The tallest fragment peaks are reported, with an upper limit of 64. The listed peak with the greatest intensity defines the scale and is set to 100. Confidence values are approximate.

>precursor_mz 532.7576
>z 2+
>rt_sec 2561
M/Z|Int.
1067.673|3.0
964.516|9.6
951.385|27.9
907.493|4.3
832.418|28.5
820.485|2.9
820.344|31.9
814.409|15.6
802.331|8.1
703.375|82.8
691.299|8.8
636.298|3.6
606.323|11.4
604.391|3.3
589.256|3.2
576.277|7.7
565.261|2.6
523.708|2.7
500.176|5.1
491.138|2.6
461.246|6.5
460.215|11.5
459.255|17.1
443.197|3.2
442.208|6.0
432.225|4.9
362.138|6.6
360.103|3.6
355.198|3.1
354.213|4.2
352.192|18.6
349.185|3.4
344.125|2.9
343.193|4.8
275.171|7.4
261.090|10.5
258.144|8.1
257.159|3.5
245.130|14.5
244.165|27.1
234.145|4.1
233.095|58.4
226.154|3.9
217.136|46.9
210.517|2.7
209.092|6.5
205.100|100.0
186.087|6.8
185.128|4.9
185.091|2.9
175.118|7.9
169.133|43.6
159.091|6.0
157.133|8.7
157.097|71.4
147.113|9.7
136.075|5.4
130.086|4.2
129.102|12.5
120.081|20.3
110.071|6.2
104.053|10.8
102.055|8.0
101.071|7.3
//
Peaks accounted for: 147.113: y1 | 244.165: y2 | 459.255: y4 | 606.323: y5 | 703.375: y6 | 352.192: y6++ | 832.418: y7 | 233.095: b2 | 362.138: b3 | 129.102: y1-H2O | 130.086: y1-NH3 | 226.154: y2-H2O | 354.213: y3-H2O | 355.198: y3-NH3 | 814.409: y7-H2O | 344.125: b3-H2O | 205.100: a2 | 245.130: int(PF) | 261.090: int(ME) | 460.215: int(PFSQ) | 101.071: imm(Q) | 102.055: imm(E) | 104.053: imm(M) | 120.081: imm(F)
Candidate sequences:
1. TMEPFSQPK (firm, 99%)
Modified residues: none
Formula: C47H73N11O15S
Mass error: -0.2 ppm
Intensity explained: 55%
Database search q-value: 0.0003
Protein: NADH:flavin oxidoreductase/NADH oxidase N-terminal domain-containing protein (AXG93_4123s1130, A0A176WJK5)
Residues: 153-161
Precursor neutral mass: 1063.501 Da

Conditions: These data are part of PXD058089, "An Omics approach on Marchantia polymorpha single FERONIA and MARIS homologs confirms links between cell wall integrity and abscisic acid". The sample was sourced from Marchantia polymorpha. Sample conditions: run type: fraction series; material: thallus with rhizoids; pooled conditions: Tak-1, Tak-2, Mpfer-1, Mpmri-1; extract: strong cation exchange fractionation; fraction: SCX fraction 5. Peptides were generated by digestion with trypsin. The mass spectrometer used was Q Exactive Plus, with HCD as the fragmentation method.